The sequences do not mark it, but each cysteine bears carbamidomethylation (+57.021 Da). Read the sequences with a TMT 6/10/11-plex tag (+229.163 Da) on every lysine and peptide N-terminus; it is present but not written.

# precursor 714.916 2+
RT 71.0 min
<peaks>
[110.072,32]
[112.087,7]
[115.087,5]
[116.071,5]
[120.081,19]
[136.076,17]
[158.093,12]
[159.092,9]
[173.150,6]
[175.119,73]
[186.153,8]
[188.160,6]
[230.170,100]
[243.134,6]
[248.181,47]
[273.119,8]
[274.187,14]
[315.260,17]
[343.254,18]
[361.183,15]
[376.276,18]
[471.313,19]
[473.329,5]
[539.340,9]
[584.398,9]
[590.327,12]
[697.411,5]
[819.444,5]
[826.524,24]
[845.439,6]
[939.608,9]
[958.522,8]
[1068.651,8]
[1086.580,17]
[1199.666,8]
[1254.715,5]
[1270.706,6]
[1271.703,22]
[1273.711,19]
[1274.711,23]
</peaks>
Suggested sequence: IQLELLEADR (0.99)
Modified residues: only the fixed ones
Chemical formula: C60[13C]4H110N15[15N]O20
Theoretical neutral mass: 1427.8187 Da
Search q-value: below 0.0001
Neutral mass: 1427.817 Da
Order taken from the database: E4-L5, A8-D9
Interpreted peaks: 175.119 y1; 361.183 y3; 845.439 y7; 958.522 y8; 1086.580 y9; 343.254 b1; 471.313 b2; 584.398 b3; 826.524 b5; 939.608 b6; 1068.651 b7; 1254.715 b9; 158.093 y1-NH3; 273.119 y2-NH3; 315.260 a1; 112.087 imm(R-NH3); 230.170 cleaved tag

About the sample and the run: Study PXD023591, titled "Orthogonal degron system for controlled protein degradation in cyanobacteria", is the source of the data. Biological source: Synechococcus elongatus PCC 7942 = FACHB-805. Sample conditions: strain: PCC 7942; method: TMT labelling, nanoLC-MS/MS Q Exactive HF-X, HCD DDA; mixed conditions: uninduced, 2 h induced, 4 h induced degron system (3 replicates each). Enzyme: trypsin.